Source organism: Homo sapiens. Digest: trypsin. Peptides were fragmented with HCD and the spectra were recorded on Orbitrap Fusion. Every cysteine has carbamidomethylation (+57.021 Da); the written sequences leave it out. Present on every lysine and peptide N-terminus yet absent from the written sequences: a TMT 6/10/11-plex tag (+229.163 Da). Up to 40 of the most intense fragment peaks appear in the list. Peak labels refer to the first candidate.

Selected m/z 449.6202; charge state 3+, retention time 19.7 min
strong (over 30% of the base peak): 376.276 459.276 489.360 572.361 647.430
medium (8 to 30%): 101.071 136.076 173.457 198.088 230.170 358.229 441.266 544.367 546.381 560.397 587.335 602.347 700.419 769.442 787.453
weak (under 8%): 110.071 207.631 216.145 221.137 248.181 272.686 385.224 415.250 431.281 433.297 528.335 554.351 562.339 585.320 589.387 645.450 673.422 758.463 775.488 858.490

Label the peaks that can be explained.
376.276 = y1 +K; 489.360 = y2 +I; 560.397 = y3 +A; 647.430 = y4 +S; 775.488 = y5 +Q; 358.229 = b1 +Q; 459.276 = b2 +T; 572.361 = b3 +L; 700.419 = b4 +Q; 787.453 = b5 +S; 858.490 = b6 +A; 758.463 = y5-NH3; 441.266 = b2-H2O; 554.351 = b3-H2O; 769.442 = b5-H2O; 431.281 = a2; 544.367 = a3; 101.071 = imm. Q; 230.170 = tag ion

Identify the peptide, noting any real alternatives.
{"QTLQSAIK": 0.99}